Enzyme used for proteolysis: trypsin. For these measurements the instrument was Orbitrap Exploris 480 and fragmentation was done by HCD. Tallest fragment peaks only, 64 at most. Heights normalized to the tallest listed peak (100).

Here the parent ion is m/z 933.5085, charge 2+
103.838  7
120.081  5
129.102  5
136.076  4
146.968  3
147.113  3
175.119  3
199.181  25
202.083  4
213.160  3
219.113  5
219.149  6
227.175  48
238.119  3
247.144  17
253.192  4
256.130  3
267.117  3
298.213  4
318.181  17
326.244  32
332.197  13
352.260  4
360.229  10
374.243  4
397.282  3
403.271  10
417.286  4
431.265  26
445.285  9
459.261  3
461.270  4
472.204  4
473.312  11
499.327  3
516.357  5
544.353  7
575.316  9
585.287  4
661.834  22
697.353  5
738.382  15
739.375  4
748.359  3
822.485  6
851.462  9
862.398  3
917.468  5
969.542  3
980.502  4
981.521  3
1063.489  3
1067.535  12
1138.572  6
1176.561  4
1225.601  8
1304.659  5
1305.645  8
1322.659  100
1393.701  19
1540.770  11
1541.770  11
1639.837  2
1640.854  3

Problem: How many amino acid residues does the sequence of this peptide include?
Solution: Length: 17 residues.

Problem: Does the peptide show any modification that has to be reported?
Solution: No.

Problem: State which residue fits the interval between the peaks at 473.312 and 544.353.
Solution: A residue mass of 71.037, that of alanine (A), matches the observed gap of 71.041.

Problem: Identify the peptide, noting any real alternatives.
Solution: IIVFAPSASEIYNSNIK, high

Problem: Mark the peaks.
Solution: {"147.113": "y1", "374.243": "y3", "461.270": "y4", "575.316": "y5", "738.382": "y6", "851.462": "y7", "980.502": "y8", "1067.535": "y9", "1138.572": "y10", "1225.601": "y11", "1322.659": "y12", "661.834": "y12(2+)", "1393.701": "y13", "697.353": "y13(2+)", "1540.770": "y14", "1639.837": "y15", "227.175": "b2", "326.244": "b3", "473.312": "b4", "544.353": "b5", "129.102": "y1-18", "1304.659": "y12-18", "1305.645": "y12-17", "199.181": "a2", "516.357": "a5", "202.083": "int(NS)", "213.160": "int(IV)", "219.113": "int(FA)", "219.149": "int(VF-28)", "238.119": "int(APS-18)", "247.144": "int(VF)", "256.130": "int(APS)", "318.181": "int(VFA)", "360.229": "int(IVF)", "431.265": "int(IVFA)", "472.204": "int(PSASE)", "585.287": "int(PSASEI)", "120.081": "immonium F", "136.076": "immonium Y", "1541.770": "y14 iso1", "1640.854": "y15 iso1"}

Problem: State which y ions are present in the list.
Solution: y1, y3, y4, y5, y6, y7, y8, y9, y10, y11, y12, y13, y14 and y15.

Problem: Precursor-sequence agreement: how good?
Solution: Referenced to the computed m/z of 933.5040, the error is +4.8 ppm.

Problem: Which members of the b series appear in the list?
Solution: b2, b3, b4 and b5.

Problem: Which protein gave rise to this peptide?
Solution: Pantothenate synthetase (panC, F0RES5, Cellulophaga lytica), residues 88 to 104.